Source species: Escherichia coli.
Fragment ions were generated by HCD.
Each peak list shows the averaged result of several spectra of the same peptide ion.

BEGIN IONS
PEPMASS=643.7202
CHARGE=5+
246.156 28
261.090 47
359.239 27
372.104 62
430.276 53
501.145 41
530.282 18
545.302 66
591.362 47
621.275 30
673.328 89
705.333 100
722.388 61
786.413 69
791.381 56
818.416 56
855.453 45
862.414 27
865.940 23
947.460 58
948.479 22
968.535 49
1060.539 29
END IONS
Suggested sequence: KLGVDIDNLLC[Carbamidomethyl]SQPDTGEQALEIC[Carbamidomethyl]DALAR 90%
Formula: C134H224N38O49S2
Calculated mass: 3213.5646 Da
Bonds covered: 10 of 28
Protein match: Protein RecA (recA, P0A7G6)
Residues: 107-135
Species: Escherichia coli
Residues the ladder does not order: K1-N8, L10-A20, A28-R29
Explained peaks:
y2	246.156
y3	359.239
y4	430.276
y5	545.302
y6	705.333
y7	818.416
y8	947.460
y9	1060.539
b8	855.453
b9	968.535
y8 iso1	948.479